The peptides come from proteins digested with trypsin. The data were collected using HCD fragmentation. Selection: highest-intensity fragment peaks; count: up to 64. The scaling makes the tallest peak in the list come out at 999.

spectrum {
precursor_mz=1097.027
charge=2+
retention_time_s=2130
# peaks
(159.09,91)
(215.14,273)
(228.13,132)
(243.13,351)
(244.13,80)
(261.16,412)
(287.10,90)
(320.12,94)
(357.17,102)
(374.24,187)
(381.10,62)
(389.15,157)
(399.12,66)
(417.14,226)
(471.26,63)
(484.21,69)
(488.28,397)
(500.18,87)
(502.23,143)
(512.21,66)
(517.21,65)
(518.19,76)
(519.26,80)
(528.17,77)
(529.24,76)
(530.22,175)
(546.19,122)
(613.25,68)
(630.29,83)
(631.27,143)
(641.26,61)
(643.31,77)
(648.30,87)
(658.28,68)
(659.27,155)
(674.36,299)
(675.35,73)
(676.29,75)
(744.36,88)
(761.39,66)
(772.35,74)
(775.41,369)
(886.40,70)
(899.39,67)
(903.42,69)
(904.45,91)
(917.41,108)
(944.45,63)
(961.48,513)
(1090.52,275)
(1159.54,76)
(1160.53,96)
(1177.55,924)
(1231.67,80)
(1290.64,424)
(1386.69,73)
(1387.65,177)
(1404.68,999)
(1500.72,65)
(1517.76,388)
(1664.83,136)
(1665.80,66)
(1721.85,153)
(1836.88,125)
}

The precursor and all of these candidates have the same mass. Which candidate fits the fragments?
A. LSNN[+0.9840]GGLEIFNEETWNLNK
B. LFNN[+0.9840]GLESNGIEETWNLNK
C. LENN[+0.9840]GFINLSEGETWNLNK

C, peptide LENN[+0.9840]GFINLSEGETWNLNK.

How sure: 98%
Ions assigned:
ion	m/z
immonium W	159.09
a2	215.14
internal-IN	228.13
b2	243.13
y2-NH3	244.13
y2	261.16
internal-NN[+0.9840]G	287.10
internal-N[+0.9840]GF	320.12
b3	357.17
y3	374.24
y4-NH3	471.26
y4	488.28
a6	648.30
b6-H2O	658.28
b6-NH3	659.27
y5	674.36
b6	676.29
b7-NH3	772.35
y6	775.41
b8-NH3	886.40
b8	903.42
y7	904.45
y8-NH3	944.45
y8	961.48
y9	1090.52
y10-H2O	1159.54
y10-NH3	1160.53
y10	1177.55
y11	1290.64
y12-NH3	1387.65
y12	1404.68
y13	1517.76
y14	1664.83
y15	1721.85
y16	1836.88